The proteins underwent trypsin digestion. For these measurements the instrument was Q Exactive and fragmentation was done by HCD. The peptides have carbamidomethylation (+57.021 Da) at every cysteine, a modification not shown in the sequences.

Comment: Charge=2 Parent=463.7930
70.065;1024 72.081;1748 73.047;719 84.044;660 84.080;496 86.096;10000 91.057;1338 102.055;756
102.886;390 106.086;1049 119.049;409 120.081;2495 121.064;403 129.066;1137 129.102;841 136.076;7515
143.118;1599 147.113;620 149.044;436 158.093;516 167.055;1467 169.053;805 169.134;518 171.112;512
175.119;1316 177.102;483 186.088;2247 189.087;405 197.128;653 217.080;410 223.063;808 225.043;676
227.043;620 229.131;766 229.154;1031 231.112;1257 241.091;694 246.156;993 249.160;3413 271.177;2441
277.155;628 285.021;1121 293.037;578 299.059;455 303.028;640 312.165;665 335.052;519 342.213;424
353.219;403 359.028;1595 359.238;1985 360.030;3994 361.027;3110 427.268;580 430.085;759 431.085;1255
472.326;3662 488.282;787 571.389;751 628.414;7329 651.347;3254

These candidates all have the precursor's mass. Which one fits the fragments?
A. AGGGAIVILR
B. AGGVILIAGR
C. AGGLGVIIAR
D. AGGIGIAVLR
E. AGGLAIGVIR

Option C, AGGLGVIIAR. Tally of matched b and y ions: 3 for A, 3 for B, 8 for C, 5 for D and 4 for E.

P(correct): 0.99
Interpreted peaks: 175.119 [y1]; 246.156 [y2]; 359.238 [y3]; 472.326 [y4]; 571.389 [y5]; 628.414 [y6]; 129.066 [b2]; 186.088 [b3]; 229.131 [y2-NH3]; 342.213 [y3-NH3]; 158.093 [a3]; 72.081 [imm(V)]; 86.096 [imm(L/I)]